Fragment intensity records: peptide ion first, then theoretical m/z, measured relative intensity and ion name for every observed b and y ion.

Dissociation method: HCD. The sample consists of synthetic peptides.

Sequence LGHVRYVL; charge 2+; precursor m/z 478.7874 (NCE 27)
{132.10, 70} "y(1)"
{171.11, 30} "b(2)"
{231.17, 30} "y(2)"
{282.17, 30} "b(5)++"
{308.17, 160} "b(3)"
{363.71, 220} "b(6)++"
{393.73, 1000} "y(6)++"
{394.23, 380} "y(3)"
{407.24, 40} "b(4)"
{413.24, 630} "b(7)++"
{422.25, 550} "y(7)++"
{550.33, 160} "y(4)"
{563.34, 40} "b(5)"
{649.40, 310} "y(5)"
{726.40, 100} "b(6)"
{786.46, 80} "y(6)"
{825.47, 110} "b(7)"
{843.48, 130} "y(7)"

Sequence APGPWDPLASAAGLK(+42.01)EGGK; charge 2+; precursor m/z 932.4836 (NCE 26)
{147.11, 20} "y(1)"
{169.10, 50} "b(2)"
{204.13, 20} "y(2)"
{261.16, 130} "y(3)"
{390.20, 110} "y(4)"
{509.25, 90} "b(5)"
{560.30, 120} "y(5)"
{620.85, 40} "y(13)++"
{624.28, 580} "b(6)"
{673.39, 30} "y(6)"
{730.41, 120} "y(7)"
{801.45, 100} "y(8)"
{819.93, 230} "y(16)++"
{834.41, 80} "b(8)"
{848.44, 410} "y(17)++"
{872.48, 100} "y(9)"
{896.97, 450} "y(18)++"
{905.45, 90} "b(9)"
{959.52, 230} "y(10)"
{992.48, 30} "b(10)"
{1030.55, 170} "y(11)"
{1063.52, 50} "b(11)"
{1134.56, 50} "b(12)"
{1143.64, 40} "y(12)"
{1191.58, 10} "b(13)"
{1240.69, 1000} "y(13)"
{1304.66, 60} "b(14)"
{1355.72, 180} "y(14)"
{1474.77, 30} "b(15)"
{1541.80, 30} "y(15)"
{1603.81, 30} "b(16)"
{1638.85, 10} "y(16)"
{1695.87, 90} "y(17)"

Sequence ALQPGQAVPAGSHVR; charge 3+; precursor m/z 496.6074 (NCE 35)
{175.12, 90} "y(1)"
{185.13, 300} "b(2)"
{206.13, 10} "y(3)++"
{274.19, 30} "y(2)"
{278.15, 20} "y(5)++"
{313.19, 130} "b(3)"
{313.67, 30} "y(6)++"
{362.20, 620} "y(7)++"
{411.25, 30} "y(3)"
{411.73, 30} "y(8)++"
{498.28, 20} "y(4)"
{555.30, 120} "y(5)"
{588.32, 40} "y(12)++"
{595.32, 30} "b(6)"
{626.34, 110} "y(6)"
{666.36, 50} "b(7)"
{723.39, 1000} "y(7)"
{822.46, 80} "y(8)"
{893.50, 70} "y(9)"
{1078.58, 40} "y(11)"

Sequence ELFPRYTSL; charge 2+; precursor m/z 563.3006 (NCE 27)
{132.10, 130} "y(1)"
{219.13, 170} "y(2)"
{243.13, 310} "b(2)"
{320.18, 10} "y(3)"
{368.70, 100} "y(6)++"
{390.20, 30} "b(3)"
{442.24, 110} "y(7)++"
{639.35, 60} "y(5)"
{736.40, 1000} "y(6)"
{806.42, 10} "b(6)"
{883.47, 520} "y(7)"
{907.47, 50} "b(7)"
{994.50, 50} "b(8)"

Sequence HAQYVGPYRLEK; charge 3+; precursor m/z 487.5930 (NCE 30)
{147.11, 170} "y(1)"
{209.10, 360} "b(2)"
{276.16, 20} "y(2)"
{300.15, 40} "b(5)++"
{337.16, 350} "b(3)"
{389.24, 20} "y(3)"
{403.23, 310} "y(6)++"
{431.74, 370} "y(7)++"
{481.28, 60} "y(8)++"
{500.23, 1000} "b(4)"
{536.77, 60} "b(9)++"
{545.34, 30} "y(4)"
{562.81, 40} "y(9)++"
{593.31, 30} "b(10)++"
{599.29, 110} "b(5)"
{626.84, 60} "y(10)++"
{656.32, 120} "b(6)"
{657.83, 240} "b(11)++"
{662.36, 150} "y(11)++"
{708.40, 120} "y(5)"
{805.46, 320} "y(6)"
{862.48, 830} "y(7)"
{961.55, 90} "y(8)"
{1124.61, 60} "y(9)"

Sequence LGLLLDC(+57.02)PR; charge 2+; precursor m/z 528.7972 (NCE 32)
{171.11, 130} "b(2)"
{175.12, 20} "y(1)"
{272.17, 70} "y(2)"
{284.20, 480} "b(3)"
{387.20, 20} "y(6)++"
{397.28, 80} "b(4)"
{432.20, 340} "y(3)"
{547.23, 500} "y(4)"
{660.31, 1000} "y(5)"
{773.40, 620} "y(6)"
{886.48, 80} "y(7)"
{943.50, 280} "y(8)"